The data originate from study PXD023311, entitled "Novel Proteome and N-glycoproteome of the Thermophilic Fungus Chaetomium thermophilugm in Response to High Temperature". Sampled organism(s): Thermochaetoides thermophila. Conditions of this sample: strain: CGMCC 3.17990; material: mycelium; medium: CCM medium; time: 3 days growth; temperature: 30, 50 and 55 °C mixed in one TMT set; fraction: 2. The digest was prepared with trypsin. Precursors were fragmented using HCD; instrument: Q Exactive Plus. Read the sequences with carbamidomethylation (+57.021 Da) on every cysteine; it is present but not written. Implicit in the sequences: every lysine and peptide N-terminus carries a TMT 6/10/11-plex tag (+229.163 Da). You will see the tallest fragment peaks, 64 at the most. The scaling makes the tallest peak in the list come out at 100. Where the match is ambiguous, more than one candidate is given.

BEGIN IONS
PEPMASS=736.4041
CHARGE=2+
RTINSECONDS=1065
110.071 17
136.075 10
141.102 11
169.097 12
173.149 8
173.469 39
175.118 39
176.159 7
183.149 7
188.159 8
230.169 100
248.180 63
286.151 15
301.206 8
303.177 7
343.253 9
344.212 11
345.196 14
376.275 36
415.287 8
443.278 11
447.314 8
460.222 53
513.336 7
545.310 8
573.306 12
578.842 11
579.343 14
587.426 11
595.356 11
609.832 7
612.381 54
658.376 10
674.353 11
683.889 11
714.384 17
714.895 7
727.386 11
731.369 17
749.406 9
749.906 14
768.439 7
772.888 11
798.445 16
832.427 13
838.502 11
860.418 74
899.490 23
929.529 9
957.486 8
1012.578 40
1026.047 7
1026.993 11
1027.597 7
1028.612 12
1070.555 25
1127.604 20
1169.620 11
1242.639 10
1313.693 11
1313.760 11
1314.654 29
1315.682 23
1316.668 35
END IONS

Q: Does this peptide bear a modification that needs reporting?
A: No, none.

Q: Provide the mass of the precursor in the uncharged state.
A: Subtract 1.00728 from the m/z and multiply the result by 2: 1470.794 Da.

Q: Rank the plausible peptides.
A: DDITGEPLVQR
How sure: 90%

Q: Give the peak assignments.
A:
  175.118 y1
  230.169 intact tag
  286.151 y2-NH3
  303.177 y2
  345.196 b1
  460.222 b2
  545.310 a3
  573.306 b3
  595.356 y5-NH3
  612.381 y5
  674.353 b4
  731.369 b5
  798.445 y7
  832.427 a6
  860.418 b6
  899.490 y8
  1012.578 y9
  1070.555 b8
  1127.604 y10
  1169.620 b9

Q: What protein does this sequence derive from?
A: Adenylate kinase (ADK1, G0RY15, Chaetomium thermophilum), residues 194 to 204.